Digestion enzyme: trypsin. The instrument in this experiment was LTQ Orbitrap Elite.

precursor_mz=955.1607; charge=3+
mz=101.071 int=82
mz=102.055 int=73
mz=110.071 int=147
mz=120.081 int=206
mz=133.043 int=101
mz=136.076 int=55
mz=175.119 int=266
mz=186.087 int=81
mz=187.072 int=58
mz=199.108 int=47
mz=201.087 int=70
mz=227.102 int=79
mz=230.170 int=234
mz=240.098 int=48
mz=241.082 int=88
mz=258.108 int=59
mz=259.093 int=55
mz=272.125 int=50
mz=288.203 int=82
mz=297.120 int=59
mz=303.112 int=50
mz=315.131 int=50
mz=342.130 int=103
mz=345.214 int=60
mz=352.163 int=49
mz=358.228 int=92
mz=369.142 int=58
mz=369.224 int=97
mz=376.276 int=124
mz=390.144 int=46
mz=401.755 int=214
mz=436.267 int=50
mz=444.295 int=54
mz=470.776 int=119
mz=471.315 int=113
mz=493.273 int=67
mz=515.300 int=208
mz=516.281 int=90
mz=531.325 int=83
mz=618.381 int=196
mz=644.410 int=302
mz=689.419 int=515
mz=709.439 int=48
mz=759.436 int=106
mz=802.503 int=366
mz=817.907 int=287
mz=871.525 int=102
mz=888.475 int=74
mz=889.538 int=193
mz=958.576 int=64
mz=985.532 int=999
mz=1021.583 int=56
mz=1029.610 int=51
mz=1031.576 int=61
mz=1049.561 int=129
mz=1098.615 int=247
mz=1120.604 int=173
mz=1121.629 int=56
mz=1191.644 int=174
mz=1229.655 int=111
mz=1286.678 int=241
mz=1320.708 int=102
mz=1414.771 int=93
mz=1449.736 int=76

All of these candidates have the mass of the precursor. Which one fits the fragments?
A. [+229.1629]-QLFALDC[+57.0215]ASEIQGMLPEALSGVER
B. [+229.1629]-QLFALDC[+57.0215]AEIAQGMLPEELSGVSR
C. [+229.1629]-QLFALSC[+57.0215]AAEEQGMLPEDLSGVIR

The peptide is [+229.1629]-QLFALSC[+57.0215]AAEEQGMLPEDLSGVIR (C). Number of matched b and y ions: 6 for A, 6 for B and 22 for C.

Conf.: 0.99
Interpreted peaks: 101.071 Imm-Q | 102.055 Imm-E | 120.081 Imm-F | 133.043 Imm-C(cam) | 175.119 y1 | 186.087 internal-QG | 199.108 internal-PE-28 | 201.087 internal-AE | 227.102 internal-PE | 230.170 cleaved tag | 240.098 internal-EQ-18 | 241.082 internal-EE-18 | 258.108 internal-EQ | 259.093 internal-EE | 272.125 internal-AAE | 288.203 y2 | 297.120 internal-EQG-18 | 303.112 internal-C[+57.0215]AA | 315.131 internal-EQG | 342.130 internal-PED | 358.228 b1 | 390.144 internal-SC[+57.0215]AA | 444.295 y4 | 471.315 b2 | 493.273 y9^2+ | 531.325 y5 | 618.381 b3 | 644.410 y6 | 689.419 b4 | 759.436 y7 | 802.503 b5 | 871.525 b6-18 | 888.475 y8 | 889.538 b6 | 985.532 y9 | 1049.561 b7 | 1098.615 y10 | 1120.604 b8 | 1191.644 b9 | 1229.655 y11 | 1286.678 y12 | 1449.736 b11